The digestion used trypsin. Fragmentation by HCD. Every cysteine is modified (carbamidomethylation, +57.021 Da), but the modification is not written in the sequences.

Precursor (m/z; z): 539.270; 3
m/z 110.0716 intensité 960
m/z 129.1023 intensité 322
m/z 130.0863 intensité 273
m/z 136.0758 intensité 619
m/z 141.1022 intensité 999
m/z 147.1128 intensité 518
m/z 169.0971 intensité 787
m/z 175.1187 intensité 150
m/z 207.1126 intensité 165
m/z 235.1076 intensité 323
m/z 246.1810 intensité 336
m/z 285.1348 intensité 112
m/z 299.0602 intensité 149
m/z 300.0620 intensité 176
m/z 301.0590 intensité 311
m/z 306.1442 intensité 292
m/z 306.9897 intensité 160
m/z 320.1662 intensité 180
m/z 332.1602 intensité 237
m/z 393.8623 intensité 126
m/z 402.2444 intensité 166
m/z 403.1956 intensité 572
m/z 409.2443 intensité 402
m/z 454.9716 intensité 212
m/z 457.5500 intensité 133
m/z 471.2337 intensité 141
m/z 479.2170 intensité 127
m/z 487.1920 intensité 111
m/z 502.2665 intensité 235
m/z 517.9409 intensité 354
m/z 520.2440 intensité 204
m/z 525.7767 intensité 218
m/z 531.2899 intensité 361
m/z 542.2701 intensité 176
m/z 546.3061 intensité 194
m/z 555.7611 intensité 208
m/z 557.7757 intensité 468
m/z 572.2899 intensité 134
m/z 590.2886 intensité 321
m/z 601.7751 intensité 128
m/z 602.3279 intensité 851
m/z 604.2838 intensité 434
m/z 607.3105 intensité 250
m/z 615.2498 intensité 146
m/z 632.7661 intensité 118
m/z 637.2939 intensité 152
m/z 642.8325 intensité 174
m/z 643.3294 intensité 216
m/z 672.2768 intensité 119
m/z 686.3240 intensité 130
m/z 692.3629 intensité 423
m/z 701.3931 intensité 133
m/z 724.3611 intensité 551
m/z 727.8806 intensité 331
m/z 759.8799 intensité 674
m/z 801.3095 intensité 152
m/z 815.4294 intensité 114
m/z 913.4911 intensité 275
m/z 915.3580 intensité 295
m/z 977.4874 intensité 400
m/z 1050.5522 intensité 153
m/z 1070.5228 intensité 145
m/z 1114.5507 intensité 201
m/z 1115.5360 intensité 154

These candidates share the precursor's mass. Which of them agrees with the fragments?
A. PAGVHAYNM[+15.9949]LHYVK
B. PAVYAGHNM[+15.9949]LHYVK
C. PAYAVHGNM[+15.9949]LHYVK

Selected: C, PAYAVHGNM[+15.9949]LHYVK. Looking at matched b and y ions, we get 11 for A, 13 for B and 18 for C.

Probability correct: 0.99
Peaks accounted for: 110.0716 = imm(H), 129.1023 = y1-H2O, 130.0863 = y1-NH3, 136.0758 = imm(Y), 141.1022 = a2, 147.1128 = y1, 169.0971 = b2, 207.1126 = AY-CO internal, 235.1076 = AY internal, 246.1810 = y2, 306.1442 = AYA internal, 320.1662 = b6++, 332.1602 = b3, 403.1956 = b4, 409.2443 = y3, 471.2337 = YAVH internal, 479.2170 = b9++, 502.2665 = b5, 517.9409 = prec-CH4SO+++, 525.7767 = y9-CH4SO++, 546.3061 = y4, 557.7757 = y9++, 604.2838 = b11++, 607.3105 = y10++, 642.8325 = y11++, 643.3294 = y11++ iso1, 692.3629 = y12-CH4SO++, 724.3611 = y12++, 727.8806 = y13-CH4SO++, 759.8799 = y13++, 913.4911 = y8-CH4SO, 977.4874 = y8, 1050.5522 = y9-CH4SO, 1114.5507 = y9